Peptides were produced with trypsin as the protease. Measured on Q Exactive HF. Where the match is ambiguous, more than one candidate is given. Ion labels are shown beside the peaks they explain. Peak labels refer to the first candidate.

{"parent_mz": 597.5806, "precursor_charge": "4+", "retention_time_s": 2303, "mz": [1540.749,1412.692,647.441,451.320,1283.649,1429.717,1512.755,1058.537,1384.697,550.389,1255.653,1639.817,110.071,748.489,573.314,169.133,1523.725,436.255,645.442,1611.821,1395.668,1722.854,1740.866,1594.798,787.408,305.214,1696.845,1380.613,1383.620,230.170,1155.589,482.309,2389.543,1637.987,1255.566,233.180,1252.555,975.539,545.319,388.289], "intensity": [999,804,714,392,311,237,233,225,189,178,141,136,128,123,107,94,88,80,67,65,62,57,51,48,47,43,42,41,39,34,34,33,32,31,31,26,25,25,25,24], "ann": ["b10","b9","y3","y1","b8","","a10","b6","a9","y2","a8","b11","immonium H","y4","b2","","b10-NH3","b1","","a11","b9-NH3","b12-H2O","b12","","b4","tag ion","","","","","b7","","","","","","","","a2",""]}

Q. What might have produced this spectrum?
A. [TMTpro]-MHVDRDPQEQVTPVK[TMTpro] (very high)

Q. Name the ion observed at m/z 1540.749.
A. m/z 1540.749: b10, the first 10 residues (MHVDRDPQEQ), charge 1+.

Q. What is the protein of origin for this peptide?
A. Inositol 1,4,5-trisphosphate-gated calcium channel ITPR1 (Itpr1, P29994), residues 788 to 802.

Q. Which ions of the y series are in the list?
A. y1, y2, y3 and y4.